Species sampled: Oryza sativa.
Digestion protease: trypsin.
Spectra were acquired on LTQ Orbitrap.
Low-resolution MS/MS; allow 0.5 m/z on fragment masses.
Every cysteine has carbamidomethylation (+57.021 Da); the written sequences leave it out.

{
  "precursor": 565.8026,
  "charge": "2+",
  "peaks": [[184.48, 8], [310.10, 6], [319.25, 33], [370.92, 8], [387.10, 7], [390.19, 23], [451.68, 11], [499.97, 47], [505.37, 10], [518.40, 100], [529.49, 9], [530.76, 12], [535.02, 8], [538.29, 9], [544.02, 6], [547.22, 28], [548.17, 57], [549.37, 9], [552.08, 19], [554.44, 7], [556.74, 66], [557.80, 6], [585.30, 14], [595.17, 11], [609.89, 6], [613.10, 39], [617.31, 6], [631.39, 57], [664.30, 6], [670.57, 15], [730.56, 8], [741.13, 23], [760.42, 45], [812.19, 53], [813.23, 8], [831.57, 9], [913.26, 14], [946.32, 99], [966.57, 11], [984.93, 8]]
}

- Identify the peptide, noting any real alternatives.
  AIDAELGAATAK (prob. 99%)

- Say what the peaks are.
  518.40: y6; 946.32: y10; 556.74: prec-H2O++; 631.39: y7; 812.19: b9; 499.97: b5; 760.42: y8; 613.10: b6; 319.25: y3; 390.19: y4; 741.13: b8; 913.26: b10; 585.30: a6; 530.76: y11++; 595.17: b6-H2O; 966.57: b11-H2O; 831.57: y9; 813.23: b9 iso1; 370.92: b4

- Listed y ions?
  y3, y4, y6, y7, y8, y9, y10 and y11.

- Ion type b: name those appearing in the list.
  b4, b5, b6, b8, b9 and b10.